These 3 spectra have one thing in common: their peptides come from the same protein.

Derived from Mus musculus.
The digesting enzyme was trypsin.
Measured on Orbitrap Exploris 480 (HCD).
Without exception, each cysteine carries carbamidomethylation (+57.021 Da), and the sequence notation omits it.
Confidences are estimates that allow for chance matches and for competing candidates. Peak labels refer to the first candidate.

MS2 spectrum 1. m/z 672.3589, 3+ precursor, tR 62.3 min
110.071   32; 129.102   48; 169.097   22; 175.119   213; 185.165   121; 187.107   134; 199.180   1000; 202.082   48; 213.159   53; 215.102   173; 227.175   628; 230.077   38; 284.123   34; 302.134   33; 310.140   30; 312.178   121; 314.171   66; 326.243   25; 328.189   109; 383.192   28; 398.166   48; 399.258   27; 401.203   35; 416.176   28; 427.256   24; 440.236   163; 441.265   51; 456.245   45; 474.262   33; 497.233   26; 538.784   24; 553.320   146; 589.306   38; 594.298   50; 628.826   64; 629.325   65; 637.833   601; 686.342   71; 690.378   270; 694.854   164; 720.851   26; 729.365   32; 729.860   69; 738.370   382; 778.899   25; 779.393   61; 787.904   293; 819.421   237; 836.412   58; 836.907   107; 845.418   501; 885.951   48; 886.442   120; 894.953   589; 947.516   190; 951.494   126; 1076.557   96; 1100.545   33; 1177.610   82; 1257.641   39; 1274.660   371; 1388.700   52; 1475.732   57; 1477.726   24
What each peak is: 175.119 = y1 +R, 312.178 = y2 +H, 440.236 = y3 +Q, 553.320 = y4 +L, 690.378 = y5 +H, 819.421 = y6 +E, 947.516 = y7 +K, 474.262 = y7++, 1076.557 = y8 +E, 538.784 = y8++, 1177.610 = y9 +T, 589.306 = y9++, 1274.660 = y10 +P, 637.833 = y10++, 1388.700 = y11 +N, 694.854 = y11++, 1475.732 = y12 +S, 738.370 = y12++, 787.904 = y13++ +V, 845.418 = y14++ +D, 894.953 = y15++ +V, 951.494 = y16++ +L, 227.175 = b2 +IL, 326.243 = b3 +V, 441.265 = b4 +D, 1257.641 = y10-NH3, 628.826 = y10-H2O++, 629.325 = y10-NH3++, 686.342 = y11-NH3++, 729.365 = y12-H2O++, 729.860 = y12-NH3++, 778.899 = y13-H2O++, 779.393 = y13-NH3++, 836.412 = y14-H2O++, 836.907 = y14-NH3++, 885.951 = y15-H2O++, 886.442 = y15-NH3++, 199.180 = a2, 169.097 = internal VS-H2O, 185.165 = internal LV-CO, 187.107 = internal VS, 202.082 = internal SN, 213.159 = internal LV, 215.102 = internal VD, 284.123 = internal DVS-H2O, 302.134 = internal DVS, 314.171 = internal VDV, 328.189 = internal LVD, 401.203 = internal VDVS, 416.176 = internal DVSN, 427.256 = internal LVDV, 456.245 = internal PTEK, 110.071 = Imm-H
Rank 1: ILVDVSNPTEKEHLQHR (high)

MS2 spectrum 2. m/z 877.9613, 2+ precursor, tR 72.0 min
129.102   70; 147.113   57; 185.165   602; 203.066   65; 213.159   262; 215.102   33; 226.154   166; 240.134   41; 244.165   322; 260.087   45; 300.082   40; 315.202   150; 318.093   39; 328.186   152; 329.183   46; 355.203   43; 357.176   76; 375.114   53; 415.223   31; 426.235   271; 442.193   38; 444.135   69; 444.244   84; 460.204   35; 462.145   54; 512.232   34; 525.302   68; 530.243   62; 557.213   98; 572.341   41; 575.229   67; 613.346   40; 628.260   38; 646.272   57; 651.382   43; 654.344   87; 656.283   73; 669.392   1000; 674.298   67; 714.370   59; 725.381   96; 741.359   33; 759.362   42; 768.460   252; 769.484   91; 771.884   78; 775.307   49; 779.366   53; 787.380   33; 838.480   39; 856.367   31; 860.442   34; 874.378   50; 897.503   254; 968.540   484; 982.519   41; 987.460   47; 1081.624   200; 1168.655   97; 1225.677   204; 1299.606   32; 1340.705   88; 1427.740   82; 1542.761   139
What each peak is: 147.113 = y1 +K, 244.165 = y2 +P, 315.202 = y3 +A, 444.244 = y4 +E, 572.341 = y5 +K, 669.392 = y6 +P, 768.460 = y7 +V, 897.503 = y8 +E, 968.540 = y9 +A, 1081.624 = y10 +L, 1168.655 = y11 +S, 1225.677 = y12 +G, 613.346 = y12++, 1340.705 = y13 +D, 1427.740 = y14 +S, 714.370 = y14++, 1542.761 = y15 +D, 771.884 = y15++, 213.159 = b2 +LV, 328.186 = b3 +D, 415.223 = b4 +S, 530.243 = b5 +D, 674.298 = b7 +GS, 787.380 = b8 +L, 987.460 = b10 +AE, 129.102 = y1-H2O, 226.154 = y2-H2O, 426.235 = y4-H2O, 651.382 = y6-H2O, 512.232 = b5-H2O, 656.283 = b7-H2O, 185.165 = a2, 203.066 = internal DS, 215.102 = internal VD, 260.087 = internal SDG, 300.082 = internal DSD-H2O, 318.093 = internal DSD, 329.183 = internal KEA, 375.114 = internal DSDG
Rank 1: LVDSDGSLAEVPKEAPK (high)

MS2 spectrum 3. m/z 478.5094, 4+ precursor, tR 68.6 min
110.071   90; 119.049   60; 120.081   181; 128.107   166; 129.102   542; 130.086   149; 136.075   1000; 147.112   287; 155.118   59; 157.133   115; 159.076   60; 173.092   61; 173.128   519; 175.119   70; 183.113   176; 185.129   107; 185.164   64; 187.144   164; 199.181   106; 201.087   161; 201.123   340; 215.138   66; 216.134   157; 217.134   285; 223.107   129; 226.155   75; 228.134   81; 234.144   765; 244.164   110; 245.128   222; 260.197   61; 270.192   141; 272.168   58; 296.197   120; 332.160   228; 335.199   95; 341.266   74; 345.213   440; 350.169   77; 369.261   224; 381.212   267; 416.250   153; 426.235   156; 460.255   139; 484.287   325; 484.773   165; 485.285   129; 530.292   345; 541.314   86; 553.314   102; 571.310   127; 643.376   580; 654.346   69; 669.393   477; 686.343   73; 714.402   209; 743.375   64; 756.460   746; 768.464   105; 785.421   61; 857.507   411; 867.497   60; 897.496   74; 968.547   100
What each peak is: 147.112 = y1 +K, 244.164 = y2 +P, 669.393 = y6, 335.199 = y6++, 768.464 = y7 +V, 897.496 = y8 +E, 968.547 = y9 +A, 484.773 = y9++, 541.314 = y10++ +L, 270.192 = b2 +RL, 369.261 = b3 +V, 484.287 = b4 +D, 686.343 = b6 +SD, 743.375 = b7 +G, 129.102 = y1-H2O, 130.086 = y1-NH3, 226.155 = y2-H2O, 426.235 = y4-H2O, 553.314 = b5-H2O, 341.266 = a3
Rank 1: RLVDSDGSLAEVPKEAPK (high)

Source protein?
Metalloreductase STEAP3 (Steap3, Q8CI59).

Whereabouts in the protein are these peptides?
RLVDSDGSLAEVPKEAPK (13-30), LVDSDGSLAEVPKEAPK (14-30), ILVDVSNPTEKEHLQHR (110-126).

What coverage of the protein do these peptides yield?
That is 35 of 488 residues, so 7%.